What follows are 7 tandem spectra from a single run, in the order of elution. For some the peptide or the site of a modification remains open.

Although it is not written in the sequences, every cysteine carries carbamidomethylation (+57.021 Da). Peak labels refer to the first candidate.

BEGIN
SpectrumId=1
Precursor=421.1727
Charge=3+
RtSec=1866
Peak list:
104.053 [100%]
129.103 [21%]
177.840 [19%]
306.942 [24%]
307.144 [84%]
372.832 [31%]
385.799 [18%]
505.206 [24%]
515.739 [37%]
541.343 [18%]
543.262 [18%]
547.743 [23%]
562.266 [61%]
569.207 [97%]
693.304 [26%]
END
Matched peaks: y(2) at 307.144 | y(4) at 569.207 | b(6) at 562.266 | b(7) at 693.304 | y(1)-H2O at 129.103 | y(4)-CH4SO at 505.206 | immonium M at 104.053
First choice: KM[+15.9949]TGAGMM[+15.9949]DCK (0.75); else KMTGAGM[+15.9949]M[+15.9949]DCK (0.10); else KM[+15.9949]TGAGM[+15.9949]MDCK (0.05)
Positional isomers that this scan does not fully resolve.

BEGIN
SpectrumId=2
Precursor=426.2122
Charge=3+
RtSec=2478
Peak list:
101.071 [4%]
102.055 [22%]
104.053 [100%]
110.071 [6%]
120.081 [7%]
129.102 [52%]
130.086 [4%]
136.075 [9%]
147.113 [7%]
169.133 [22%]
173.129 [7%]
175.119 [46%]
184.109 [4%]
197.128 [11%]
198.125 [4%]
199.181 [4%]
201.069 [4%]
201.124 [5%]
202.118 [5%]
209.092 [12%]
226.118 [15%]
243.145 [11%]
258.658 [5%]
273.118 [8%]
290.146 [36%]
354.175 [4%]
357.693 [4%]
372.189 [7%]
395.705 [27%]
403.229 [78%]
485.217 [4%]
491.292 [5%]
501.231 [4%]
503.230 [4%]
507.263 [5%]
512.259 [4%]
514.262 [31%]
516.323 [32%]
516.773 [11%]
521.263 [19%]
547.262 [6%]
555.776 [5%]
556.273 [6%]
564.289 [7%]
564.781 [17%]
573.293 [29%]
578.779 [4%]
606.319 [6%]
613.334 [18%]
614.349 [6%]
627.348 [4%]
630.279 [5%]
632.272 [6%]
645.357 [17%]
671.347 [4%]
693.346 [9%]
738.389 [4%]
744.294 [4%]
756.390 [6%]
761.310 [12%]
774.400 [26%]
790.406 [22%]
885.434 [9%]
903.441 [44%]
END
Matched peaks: y(1) at 175.119 | y(2) at 290.146 | y(3) at 403.229 | y(3)(2+) at 202.118 | y(4)(2+) at 258.658 | y(5) at 645.357 | y(6) at 774.400 | y(7) at 903.441 | y(9)(2+) at 573.293 | b(4) at 503.230 | b(5) at 632.272 | b(6) at 761.310 | y(2)-NH3 at 273.118 | y(5)-H2O at 627.348 | y(6)-H2O at 756.390 | y(7)-H2O at 885.434 | y(8)-H2O(2+) at 507.263 | y(9)-H2O(2+) at 564.289 | y(9)-NH3(2+) at 564.781 | b(4)-H2O at 485.217 | int NK at 243.145 | int NKE-H2O at 354.175 | int NKE at 372.189 | int NKEE at 501.231 | immonium E at 102.055 | immonium M at 104.053
First choice: MNKEEELIDR (0.99)
Calculated monoisotopic mass: 1275.6129 Da
Error: +1.5 ppm
Explained intensity: 56%
Cleavages seen: 8 of 9
Residues whose order the peaks leave open: N2-K3

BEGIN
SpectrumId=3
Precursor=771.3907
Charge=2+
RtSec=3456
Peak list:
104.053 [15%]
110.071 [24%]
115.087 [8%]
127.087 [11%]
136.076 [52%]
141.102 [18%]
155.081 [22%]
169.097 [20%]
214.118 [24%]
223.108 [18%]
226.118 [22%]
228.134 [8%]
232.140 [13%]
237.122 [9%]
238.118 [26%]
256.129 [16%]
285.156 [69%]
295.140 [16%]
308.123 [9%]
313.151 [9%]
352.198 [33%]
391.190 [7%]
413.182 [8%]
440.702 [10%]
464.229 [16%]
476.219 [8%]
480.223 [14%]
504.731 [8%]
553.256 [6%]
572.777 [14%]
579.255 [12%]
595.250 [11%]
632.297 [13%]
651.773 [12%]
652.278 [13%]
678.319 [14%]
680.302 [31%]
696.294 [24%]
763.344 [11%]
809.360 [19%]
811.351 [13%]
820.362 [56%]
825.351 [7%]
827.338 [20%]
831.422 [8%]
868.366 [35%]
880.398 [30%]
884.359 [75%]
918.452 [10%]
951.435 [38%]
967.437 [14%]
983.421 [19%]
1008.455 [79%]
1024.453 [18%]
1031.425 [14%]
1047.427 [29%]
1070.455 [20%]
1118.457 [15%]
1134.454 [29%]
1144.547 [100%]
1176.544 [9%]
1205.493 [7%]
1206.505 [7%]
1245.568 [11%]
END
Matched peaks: y(7) at 831.422 | y(8) at 918.452 | y(10) at 1144.547 | y(10)(2+) at 572.777 | b(2) at 214.118 | b(3) at 285.156
First choice: VNALPESPTEVTER (0.90)
Calculated monoisotopic mass: 1540.7733 Da
Error: -4.2 ppm
Explained intensity: 17%
Cleavages seen: 5 of 13
Residues whose order the peaks leave open: V1-N2, P5-E6, P8-R14
Probably mixed in: TLHPDNMAAGPASYGM[+15.9949]TDTMGR/3 at m/z 770.67, with y(2) at 232.140 | b(3) at 352.198 | y(4) at 464.229 | y(5) at 579.255 | b(6) at 678.319 | y(6) at 680.302 | b(7) at 809.360 | y(7) at 827.338 | b(8) at 880.398 | y(8) at 884.359 | b(9) at 951.435 | b(10) at 1008.455 | y(9) at 1047.427 | y(10) at 1134.454 | b(12) at 1176.544 | y(11) at 1205.493

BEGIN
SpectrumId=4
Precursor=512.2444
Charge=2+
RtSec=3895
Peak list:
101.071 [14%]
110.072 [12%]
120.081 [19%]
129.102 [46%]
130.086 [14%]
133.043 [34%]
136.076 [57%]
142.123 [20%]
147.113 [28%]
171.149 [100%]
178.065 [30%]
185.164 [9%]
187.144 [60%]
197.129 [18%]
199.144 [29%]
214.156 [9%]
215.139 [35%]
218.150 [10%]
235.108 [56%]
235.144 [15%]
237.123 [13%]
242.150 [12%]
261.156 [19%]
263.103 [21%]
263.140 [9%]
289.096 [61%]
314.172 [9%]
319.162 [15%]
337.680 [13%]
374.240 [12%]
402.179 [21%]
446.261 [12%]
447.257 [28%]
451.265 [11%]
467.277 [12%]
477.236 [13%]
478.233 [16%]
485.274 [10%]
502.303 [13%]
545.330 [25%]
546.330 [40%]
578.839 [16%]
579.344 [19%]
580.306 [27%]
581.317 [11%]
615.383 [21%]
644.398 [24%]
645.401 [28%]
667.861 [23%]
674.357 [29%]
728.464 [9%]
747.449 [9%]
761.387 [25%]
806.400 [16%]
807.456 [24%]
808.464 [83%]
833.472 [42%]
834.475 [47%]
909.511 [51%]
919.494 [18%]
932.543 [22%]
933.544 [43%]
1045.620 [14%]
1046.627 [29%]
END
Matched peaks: y(1) at 147.113 | y(2) at 218.150 | y(4) at 478.233 | y(6) at 674.357 | y(6)(2+) at 337.680 | y(7) at 761.387 | b(2) at 263.103 | y(1)-H2O at 129.102 | y(1)-NH3 at 130.086 | a(2) at 235.108 | immonium F at 120.081
First choice: DFSPVEMAK (0.90)
Calculated monoisotopic mass: 1022.4743 Da
Error: -0.0 ppm
Explained intensity: 17%
Cleavages seen: 5 of 8
Residues whose order the peaks leave open: D1-F2, P4-V5, E6-M7
Probably mixed in: VVCQIVSSLVKGDK/3 at m/z 511.29, with b(2) at 199.144 | y(3) at 319.162 | y(4) at 447.257 | y(8) at 833.472 | y(9) at 932.543 | y(10) at 1045.620

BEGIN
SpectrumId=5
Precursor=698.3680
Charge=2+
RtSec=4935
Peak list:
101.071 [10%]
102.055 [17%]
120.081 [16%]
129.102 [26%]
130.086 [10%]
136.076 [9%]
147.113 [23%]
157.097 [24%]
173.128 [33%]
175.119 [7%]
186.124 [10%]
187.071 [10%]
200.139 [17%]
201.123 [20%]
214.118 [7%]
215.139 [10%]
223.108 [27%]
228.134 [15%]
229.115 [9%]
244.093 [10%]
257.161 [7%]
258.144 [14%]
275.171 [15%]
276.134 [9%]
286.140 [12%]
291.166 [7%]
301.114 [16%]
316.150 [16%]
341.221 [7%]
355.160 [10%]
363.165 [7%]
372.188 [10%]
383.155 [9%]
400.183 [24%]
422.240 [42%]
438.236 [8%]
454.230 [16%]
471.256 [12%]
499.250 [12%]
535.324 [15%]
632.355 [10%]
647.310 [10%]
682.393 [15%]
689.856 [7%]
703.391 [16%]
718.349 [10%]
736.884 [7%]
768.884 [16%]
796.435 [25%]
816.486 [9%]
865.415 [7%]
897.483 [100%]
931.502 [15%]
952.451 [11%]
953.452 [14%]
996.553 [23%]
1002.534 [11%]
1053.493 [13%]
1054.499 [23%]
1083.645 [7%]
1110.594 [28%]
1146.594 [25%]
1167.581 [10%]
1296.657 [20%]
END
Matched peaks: y(1) at 147.113 | y(2) at 275.171 | y(3) at 422.240 | y(4) at 535.324 | y(5) at 682.393 | y(6) at 796.435 | y(7) at 897.483 | y(8) at 996.553 | y(9) at 1110.594 | y(11) at 1296.657 | b(2) at 157.097 | b(3) at 286.140 | b(4) at 400.183 | b(5) at 499.250 | y(1)-NH3 at 130.086 | y(2)-H2O at 257.161 | b(4)-NH3 at 383.155 | a(2) at 129.102 | a(3) at 258.144 | a(4) at 372.188 | a(5) at 471.256 | parent-NH3(2+) at 689.856 | int VT-CO at 173.128 | int NV-CO at 186.124 | int GE at 187.071 | int VT at 201.123 | int NV at 214.118 | int EN at 244.093 | int FQ at 276.134 | int GEN at 301.114 | int TNF at 363.165 | immonium Q at 101.071 | immonium E at 102.055 | immonium F at 120.081
First choice: VGENVTNFIFQK (0.99)
Calculated monoisotopic mass: 1394.7194 Da
Error: +1.5 ppm
Explained intensity: 63%
Cleavages seen: 11 of 11
Residues whose order the peaks leave open: none
Probably mixed in: NLLTSFAGESQAR/2 at m/z 697.35, with y(1) at 175.119 | b(2) at 228.134 | b(3) at 341.221 | y(6) at 647.310 | y(7) at 718.349 | y(8) at 865.415 | y(9) at 952.451 | y(10) at 1053.493

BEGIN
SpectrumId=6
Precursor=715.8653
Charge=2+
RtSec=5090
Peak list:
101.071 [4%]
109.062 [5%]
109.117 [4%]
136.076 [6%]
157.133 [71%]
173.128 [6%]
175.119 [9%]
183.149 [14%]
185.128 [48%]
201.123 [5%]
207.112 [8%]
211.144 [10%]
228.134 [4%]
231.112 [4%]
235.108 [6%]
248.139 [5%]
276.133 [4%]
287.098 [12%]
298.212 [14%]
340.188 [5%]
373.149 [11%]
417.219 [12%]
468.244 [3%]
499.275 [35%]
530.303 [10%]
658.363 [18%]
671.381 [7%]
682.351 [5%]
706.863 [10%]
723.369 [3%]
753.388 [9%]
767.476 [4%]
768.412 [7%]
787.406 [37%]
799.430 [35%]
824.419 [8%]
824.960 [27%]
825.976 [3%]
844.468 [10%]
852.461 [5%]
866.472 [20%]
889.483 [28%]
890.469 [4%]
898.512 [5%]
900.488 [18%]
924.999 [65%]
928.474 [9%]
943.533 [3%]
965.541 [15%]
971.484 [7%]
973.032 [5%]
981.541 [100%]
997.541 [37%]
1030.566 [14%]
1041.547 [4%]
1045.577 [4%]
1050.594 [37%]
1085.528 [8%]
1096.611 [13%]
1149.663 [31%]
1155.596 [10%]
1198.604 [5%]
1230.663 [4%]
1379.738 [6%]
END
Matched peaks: y(1) at 175.119 | y(7) at 799.430 | y(8) at 928.474 | y(9) at 1041.547 | y(10) at 1155.596 | b(2) at 276.133 | b(3)-NH3 at 373.149 | a(1) at 101.071 | a(2) at 248.139 | parent-H2O(2+) at 706.863
First choice: QFNLEPADIIDR (0.90)
Calculated monoisotopic mass: 1429.7201 Da
Error: -2.9 ppm
Explained intensity: 11%
Cleavages seen: 5 of 11
Residues whose order the peaks leave open: Q1-F2, P6-D11
Probably mixed in: AILAEIRPADVPLEQLNQR/3 at m/z 716.07, with b(2) at 185.128 | b(3) at 298.212 | y(3) at 417.219 | y(4) at 530.303 | y(5) at 658.363 | b(7) at 767.476 | y(6) at 787.406 | y(7) at 900.488 | y(8) at 997.541 | b(10) at 1050.594 | y(9) at 1096.611 | b(11) at 1149.663

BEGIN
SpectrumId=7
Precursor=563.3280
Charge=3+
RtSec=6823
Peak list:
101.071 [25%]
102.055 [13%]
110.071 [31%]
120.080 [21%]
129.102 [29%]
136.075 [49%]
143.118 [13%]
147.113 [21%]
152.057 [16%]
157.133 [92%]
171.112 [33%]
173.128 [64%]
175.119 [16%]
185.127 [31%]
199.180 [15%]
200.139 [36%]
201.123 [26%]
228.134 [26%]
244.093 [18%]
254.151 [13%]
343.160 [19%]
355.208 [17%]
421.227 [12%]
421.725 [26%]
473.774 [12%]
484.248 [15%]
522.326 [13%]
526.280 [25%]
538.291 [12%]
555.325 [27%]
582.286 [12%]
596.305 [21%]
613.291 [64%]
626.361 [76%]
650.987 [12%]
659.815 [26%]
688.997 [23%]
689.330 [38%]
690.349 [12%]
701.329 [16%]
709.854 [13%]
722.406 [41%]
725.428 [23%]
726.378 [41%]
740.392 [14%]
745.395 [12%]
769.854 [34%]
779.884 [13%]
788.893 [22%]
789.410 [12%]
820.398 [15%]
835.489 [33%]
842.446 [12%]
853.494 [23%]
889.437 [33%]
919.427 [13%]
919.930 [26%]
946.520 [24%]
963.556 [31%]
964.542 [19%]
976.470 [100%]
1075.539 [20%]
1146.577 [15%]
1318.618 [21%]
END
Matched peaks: y(1) at 147.113 | y(4) at 522.326 | y(6) at 722.406 | y(7) at 835.489 | y(8) at 963.556 | b(6) at 555.325 | b(7) at 626.361 | b(8) at 725.428 | b(9) at 853.494 | y(1)-H2O at 129.102 | y(8)-NH3 at 946.520 | b(3)-H2O(2+) at 120.080 | b(6)-NH3 at 538.291 | immonium Q at 101.071 | immonium E at 102.055 | immonium Y at 136.075
First choice: KGAALNAVQIAEYLVK (0.90)
Calculated monoisotopic mass: 1686.9669 Da
Error: -2.8 ppm
Explained intensity: 27%
Cleavages seen: 7 of 15
Residues whose order the peaks leave open: K1-N6, A11-E12, Y13-V15
Probably mixed in: IGTVGDAVSYIEEHAK/3 at m/z 563.62, with b(2) at 171.112 | y(3) at 355.208 | y(4) at 484.248 | y(5) at 613.291 | y(6) at 726.378 | y(7) at 889.437 | y(8) at 976.470 | y(9) at 1075.539 | y(10) at 1146.577 | y(12) at 1318.618

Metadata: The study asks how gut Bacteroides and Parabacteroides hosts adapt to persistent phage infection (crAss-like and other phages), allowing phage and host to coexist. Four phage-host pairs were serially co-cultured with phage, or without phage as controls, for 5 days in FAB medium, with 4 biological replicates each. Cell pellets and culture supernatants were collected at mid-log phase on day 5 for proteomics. Pellets and lyophilized supernatants were lysed in SDS/TEAB, reduced with DTT, alkylated with IAA and trypsin-digested on S-Trap columns. 1D nanoLC-MS/MS ran on a 75 cm C18 column with a 140 min gradient on an Orbitrap Exploris 480, top-15 DDA. Proteins were cut into peptides with trypsin. Acquisition: HCD on Orbitrap Exploris 480.